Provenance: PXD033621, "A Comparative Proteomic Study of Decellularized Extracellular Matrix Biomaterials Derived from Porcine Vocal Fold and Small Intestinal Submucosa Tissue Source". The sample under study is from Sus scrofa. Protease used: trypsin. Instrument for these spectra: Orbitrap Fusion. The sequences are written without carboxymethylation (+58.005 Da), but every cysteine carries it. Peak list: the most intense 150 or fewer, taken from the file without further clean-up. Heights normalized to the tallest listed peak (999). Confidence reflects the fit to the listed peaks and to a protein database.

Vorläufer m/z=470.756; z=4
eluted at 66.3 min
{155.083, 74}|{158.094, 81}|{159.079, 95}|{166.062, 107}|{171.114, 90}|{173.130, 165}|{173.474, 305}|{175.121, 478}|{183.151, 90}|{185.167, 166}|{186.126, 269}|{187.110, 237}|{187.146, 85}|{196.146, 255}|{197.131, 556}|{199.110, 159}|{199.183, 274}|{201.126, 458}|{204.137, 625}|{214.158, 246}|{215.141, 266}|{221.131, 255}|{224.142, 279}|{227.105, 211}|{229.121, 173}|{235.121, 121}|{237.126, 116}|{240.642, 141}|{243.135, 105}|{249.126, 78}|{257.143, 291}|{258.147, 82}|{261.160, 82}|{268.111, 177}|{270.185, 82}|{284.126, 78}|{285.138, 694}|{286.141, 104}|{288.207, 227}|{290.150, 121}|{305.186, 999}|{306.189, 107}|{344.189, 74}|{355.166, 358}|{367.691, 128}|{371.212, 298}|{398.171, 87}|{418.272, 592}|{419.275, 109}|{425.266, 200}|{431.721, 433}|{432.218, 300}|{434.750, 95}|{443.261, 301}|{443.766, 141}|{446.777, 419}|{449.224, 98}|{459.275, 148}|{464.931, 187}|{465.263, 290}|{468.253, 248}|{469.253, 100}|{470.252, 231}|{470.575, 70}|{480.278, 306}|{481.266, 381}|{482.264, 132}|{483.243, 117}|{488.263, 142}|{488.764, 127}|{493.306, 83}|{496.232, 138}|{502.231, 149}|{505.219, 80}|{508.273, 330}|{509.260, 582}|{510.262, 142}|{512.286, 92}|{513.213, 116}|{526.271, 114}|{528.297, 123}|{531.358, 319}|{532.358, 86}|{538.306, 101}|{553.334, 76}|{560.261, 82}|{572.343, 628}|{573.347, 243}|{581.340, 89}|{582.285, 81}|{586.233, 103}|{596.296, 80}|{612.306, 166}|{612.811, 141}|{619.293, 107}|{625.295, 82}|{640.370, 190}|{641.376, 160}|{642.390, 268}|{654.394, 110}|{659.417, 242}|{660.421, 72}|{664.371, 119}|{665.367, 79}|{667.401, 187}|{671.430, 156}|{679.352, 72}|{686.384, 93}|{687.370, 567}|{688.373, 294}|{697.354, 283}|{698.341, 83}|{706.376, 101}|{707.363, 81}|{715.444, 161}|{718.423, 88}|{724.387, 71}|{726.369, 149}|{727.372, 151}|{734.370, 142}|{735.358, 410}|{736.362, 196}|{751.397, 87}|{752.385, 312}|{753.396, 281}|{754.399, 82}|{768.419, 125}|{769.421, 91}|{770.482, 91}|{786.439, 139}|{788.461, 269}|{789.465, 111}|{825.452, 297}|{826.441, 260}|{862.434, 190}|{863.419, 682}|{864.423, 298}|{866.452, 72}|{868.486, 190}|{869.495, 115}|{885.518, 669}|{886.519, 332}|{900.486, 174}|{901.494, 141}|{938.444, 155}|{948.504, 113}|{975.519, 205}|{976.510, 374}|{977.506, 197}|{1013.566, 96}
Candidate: VELKPGENLNVN[Deamidated]FHLR
Posterior probability: 0.90
Other possibilities: none in contention
Mods: deamidation on N12
Formula: C84H134N24O25
Theoretical neutral mass: 1878.9952 Da
Order not shown by the fragments: V1-E2, L3-N8
Peak labels:
mz,ion
158.094,y1-NH3
175.121,y1
201.126,a2
229.121,b2
288.207,y2
344.189,y5++
425.266,y3
572.343,y4
573.347,y4 iso1
687.370,y5
688.373,y5 iso1
697.354,y12-NH3++
786.439,y6
826.441,y14++
900.486,y7
901.494,y7 iso1
1013.566,y8